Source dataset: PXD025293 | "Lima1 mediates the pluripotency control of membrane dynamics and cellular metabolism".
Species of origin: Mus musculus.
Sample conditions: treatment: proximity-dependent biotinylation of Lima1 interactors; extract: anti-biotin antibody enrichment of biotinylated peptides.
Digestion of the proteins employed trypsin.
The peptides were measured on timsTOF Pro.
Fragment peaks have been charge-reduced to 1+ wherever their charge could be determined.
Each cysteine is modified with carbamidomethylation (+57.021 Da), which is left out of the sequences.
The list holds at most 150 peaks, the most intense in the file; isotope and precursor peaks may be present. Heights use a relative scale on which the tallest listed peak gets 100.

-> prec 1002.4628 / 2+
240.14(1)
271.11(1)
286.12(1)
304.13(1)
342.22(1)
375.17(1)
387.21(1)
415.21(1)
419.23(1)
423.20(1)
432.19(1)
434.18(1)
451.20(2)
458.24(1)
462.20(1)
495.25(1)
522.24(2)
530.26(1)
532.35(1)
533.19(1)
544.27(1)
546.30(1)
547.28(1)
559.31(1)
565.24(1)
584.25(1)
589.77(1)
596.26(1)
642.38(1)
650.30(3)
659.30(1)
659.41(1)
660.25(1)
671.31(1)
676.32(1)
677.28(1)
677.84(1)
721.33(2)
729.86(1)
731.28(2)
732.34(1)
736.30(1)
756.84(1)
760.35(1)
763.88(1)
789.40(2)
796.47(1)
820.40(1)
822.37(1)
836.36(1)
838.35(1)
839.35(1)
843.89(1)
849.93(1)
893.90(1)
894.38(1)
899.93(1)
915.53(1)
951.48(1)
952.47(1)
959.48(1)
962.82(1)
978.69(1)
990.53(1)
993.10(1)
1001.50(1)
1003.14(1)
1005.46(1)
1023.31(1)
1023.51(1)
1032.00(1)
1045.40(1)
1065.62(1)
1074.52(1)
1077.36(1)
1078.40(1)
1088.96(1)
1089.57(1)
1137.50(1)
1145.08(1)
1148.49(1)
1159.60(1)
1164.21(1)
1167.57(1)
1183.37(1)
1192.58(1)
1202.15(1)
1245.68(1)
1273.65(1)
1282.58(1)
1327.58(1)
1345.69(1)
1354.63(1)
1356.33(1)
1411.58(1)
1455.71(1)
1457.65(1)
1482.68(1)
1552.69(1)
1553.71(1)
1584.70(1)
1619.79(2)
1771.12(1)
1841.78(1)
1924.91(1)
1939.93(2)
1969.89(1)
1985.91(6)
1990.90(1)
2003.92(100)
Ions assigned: [(419.23, "y4"), (547.28, "y5"), (676.32, "y6"), (789.40, "y7"), (952.47, "y8"), (1023.51, "y9"), (1167.57, "y11"), (1282.58, "y12"), (1552.69, "y15"), (899.93, "y17++"), (304.13, "b3"), (451.20, "b4"), (522.24, "b5"), (650.30, "b6"), (721.33, "b7"), (836.36, "b8"), (1327.58, "b13"), (1584.70, "b15"), (530.26, "y5-NH3"), (659.30, "y6-NH3"), (732.34, "y14-H2O++"), (286.12, "b3-H2O"), (387.21, "b4-CH4SO"), (458.24, "b5-CH4SO"), (423.20, "a4")]
Peptide call: M(+15.99)GVFAQADGSAYIEQGNTK as its M+1 isotope
Confidence in the match: probable
Monoisotopic mass: 2001.9102 Da
Intensity explained: 13%
Cleavages seen: 13 of 18
Order not fixed by the main ion series: M1-G2, G9-S10, G16-K19